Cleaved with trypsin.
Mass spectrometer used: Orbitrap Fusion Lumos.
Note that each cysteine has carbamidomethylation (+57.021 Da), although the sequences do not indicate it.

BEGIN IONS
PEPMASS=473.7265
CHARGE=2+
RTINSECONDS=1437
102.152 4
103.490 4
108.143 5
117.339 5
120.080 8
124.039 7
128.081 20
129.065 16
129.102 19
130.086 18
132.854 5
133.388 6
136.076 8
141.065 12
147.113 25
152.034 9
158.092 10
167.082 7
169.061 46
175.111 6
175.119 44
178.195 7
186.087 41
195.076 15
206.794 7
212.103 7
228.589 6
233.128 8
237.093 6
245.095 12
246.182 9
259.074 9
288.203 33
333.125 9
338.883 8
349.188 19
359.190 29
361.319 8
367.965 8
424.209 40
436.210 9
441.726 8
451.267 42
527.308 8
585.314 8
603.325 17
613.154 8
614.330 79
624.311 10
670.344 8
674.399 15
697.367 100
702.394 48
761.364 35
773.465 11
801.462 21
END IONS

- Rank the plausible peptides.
  GQM(+15.99)YYLR - 99%

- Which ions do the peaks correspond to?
  imm. Y = 136.076; a2 = 158.092; b2-NH3 = 169.061; y1 = 175.119; b2 = 186.087; y2 = 288.203; b3 = 333.125; precursor-CH4SO++ = 441.726; y3 = 451.267; y4 = 614.330; y5-CH4SO = 697.367; y5 = 761.364